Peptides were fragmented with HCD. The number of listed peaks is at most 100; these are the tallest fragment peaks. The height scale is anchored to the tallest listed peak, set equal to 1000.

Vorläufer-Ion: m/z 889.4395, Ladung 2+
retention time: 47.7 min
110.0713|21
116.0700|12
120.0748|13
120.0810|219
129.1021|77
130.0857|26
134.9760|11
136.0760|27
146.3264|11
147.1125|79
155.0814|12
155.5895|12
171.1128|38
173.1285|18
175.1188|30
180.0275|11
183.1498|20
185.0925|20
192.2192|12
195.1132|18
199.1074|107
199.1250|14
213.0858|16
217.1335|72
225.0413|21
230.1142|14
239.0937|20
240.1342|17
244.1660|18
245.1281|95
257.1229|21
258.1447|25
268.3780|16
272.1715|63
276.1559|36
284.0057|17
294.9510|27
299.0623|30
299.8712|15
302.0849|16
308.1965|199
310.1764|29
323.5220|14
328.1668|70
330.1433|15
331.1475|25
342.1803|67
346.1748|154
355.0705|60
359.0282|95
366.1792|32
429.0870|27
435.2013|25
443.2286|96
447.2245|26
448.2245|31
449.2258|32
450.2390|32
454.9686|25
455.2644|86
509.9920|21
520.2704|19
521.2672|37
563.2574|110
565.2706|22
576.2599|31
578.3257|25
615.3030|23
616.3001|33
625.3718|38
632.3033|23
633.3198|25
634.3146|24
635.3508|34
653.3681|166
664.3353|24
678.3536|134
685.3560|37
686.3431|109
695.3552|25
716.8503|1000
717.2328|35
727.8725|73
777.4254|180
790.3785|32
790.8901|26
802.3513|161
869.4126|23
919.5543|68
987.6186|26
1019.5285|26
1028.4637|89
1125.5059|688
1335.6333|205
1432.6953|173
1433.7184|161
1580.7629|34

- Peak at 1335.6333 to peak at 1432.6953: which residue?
  Measured gap 97.0620 versus residue mass 97.0528: a match to proline (P).

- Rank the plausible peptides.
  TPFPPLPPEPEGGGEEK
Match confidence: 99%

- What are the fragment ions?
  [(120.0810, "imm. F"), (129.1021, "y(1)-H2O"), (130.0857, "y(1)-NH3"), (147.1125, "y(1)"), (171.1128, "a(2)"), (195.1132, "PP internal"), (199.1074, "b(2)"), (217.1335, "PF-CO internal"), (245.1281, "PF internal"), (258.1447, "y(2)-H2O"), (276.1559, "y(2)"), (308.1965, "PPL internal"), (328.1668, "b(3)-H2O"), (342.1803, "PFP internal"), (346.1748, "b(3)"), (443.2286, "b(4)"), (455.2644, "FPPL internal"), (563.2574, "y(11)^2"), (576.2599, "y(6)"), (625.3718, "a(6)"), (635.3508, "b(6)-H2O"), (653.3681, "b(6)"), (716.8503, "y(14)^2"), (790.3785, "y(15)^2"), (802.3513, "y(8)"), (1028.4637, "y(10)"), (1125.5059, "y(11)"), (1335.6333, "y(13)"), (1432.6953, "y(14)")]

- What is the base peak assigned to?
  The peak at m/z 716.8503 is y(14)^2: the last 14 residues (PPLPPEPEGGGEEK), charge 2+.

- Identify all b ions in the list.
  b2, b3, b4 and b6.

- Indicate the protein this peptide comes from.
  Protein phosphatase Slingshot homolog 3 (SSH3, Q8TE77), residues 495 to 511.

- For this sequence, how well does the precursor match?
  Error +4.2 ppm vs. calculated m/z 889.4358.